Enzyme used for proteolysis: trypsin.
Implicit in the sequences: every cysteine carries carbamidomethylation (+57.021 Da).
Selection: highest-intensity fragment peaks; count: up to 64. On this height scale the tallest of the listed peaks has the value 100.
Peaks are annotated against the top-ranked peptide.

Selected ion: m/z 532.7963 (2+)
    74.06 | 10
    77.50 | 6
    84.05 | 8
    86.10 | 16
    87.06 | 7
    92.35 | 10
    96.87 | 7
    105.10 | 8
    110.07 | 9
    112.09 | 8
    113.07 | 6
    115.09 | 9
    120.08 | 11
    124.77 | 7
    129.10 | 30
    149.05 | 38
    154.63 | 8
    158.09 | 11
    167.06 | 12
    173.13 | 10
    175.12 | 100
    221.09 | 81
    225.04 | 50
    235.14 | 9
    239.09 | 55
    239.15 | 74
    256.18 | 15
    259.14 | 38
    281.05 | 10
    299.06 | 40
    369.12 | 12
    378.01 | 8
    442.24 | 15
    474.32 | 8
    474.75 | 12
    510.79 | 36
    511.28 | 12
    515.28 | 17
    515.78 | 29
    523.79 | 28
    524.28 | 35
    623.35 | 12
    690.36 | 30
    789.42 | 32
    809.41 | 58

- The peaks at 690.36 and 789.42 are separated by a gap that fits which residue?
  A gap of 99.06 fits valine (V), residue mass 99.07.

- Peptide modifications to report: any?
  Negative.

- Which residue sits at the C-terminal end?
  The residue is arginine (R).

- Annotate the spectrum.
  T immonium (74.06), E-H2O immonium (84.05), R-NH3 immonium (112.09), F immonium (120.08), y1-NH3 (158.09), y1 (175.12), b2-NH3 (239.15), b2 (256.18), y2-NH3 (259.14), b4 (442.24), y8-NH3^2+ (474.75), parent-H2O^2+ (523.79), parent-NH3^2+ (524.28), y5 (623.35), b6 (690.36), b7 (789.42), y7 (809.41)

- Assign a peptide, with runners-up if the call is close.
  VRGETFVTR - 98%

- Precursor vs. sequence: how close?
  The calculated m/z is 532.7960, so the error is +0.6 ppm.

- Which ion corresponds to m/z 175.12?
  m/z 175.12 = y1; the last residue (R), charge 1+.